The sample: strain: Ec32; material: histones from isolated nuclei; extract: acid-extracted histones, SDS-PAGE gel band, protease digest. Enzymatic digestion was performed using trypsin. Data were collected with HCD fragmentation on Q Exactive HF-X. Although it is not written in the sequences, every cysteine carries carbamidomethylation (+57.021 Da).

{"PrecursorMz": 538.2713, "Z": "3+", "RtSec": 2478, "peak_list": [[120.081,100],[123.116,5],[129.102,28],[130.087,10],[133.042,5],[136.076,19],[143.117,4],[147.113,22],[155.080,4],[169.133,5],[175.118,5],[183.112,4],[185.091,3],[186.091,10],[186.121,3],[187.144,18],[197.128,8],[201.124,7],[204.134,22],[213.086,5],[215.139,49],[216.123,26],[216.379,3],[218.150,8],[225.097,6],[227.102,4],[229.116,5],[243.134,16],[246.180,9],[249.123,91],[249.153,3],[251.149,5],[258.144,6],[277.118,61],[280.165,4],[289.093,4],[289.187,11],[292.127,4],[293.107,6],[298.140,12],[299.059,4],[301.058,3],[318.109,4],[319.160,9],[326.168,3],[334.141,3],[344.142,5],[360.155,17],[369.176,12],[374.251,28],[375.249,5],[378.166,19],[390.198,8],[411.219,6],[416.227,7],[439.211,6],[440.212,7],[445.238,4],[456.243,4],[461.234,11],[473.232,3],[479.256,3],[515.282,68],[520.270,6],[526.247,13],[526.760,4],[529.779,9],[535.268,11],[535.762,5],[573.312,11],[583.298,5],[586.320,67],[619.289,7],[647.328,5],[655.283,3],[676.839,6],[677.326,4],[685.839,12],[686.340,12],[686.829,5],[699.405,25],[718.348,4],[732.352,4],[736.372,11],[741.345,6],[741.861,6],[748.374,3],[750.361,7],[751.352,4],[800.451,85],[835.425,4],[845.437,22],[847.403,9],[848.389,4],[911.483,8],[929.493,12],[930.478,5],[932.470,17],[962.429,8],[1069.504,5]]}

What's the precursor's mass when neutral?
Take the m/z, subtract 1.00728, multiply what remains by 3, and you get 1611.792 Da.

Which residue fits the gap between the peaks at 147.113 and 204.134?
With a residue mass of 57.021, glycine (G) matches the gap of 57.021.

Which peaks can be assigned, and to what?
129.102 -> y1-H2O+; 130.087 -> y1-NH3+; 147.113 -> y1+; 204.134 -> y2+; 215.139 -> a2+; 243.134 -> b2+; 258.144 -> internal SVA; 318.109 -> internal EGM; 319.160 -> y3+; 390.198 -> y4+; 439.211 -> internal GMIH; 456.243 -> internal PTSVA; 461.234 -> y5+; 535.268 -> y11++; 583.298 -> y12-NH3++; 676.839 -> y14-H2O++; 677.326 -> y14-NH3++; 685.839 -> y14++; 686.340 -> y14++ iso1; 750.361 -> y15++; 845.437 -> y9+; 932.470 -> y10+

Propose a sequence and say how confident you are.
LEGMIHSPTSVAADGK
ID confidence: 99%
Likely also present: FETIAPEAAK, 2+, precursor 538.78. Ions: 218.150 -> y2+; 277.118 -> b2+; 289.187 -> y3+; 378.166 -> b3+; 515.282 -> y5+; 586.320 -> y6+; 699.405 -> y7+; 800.451 -> y8+; 929.493 -> y9+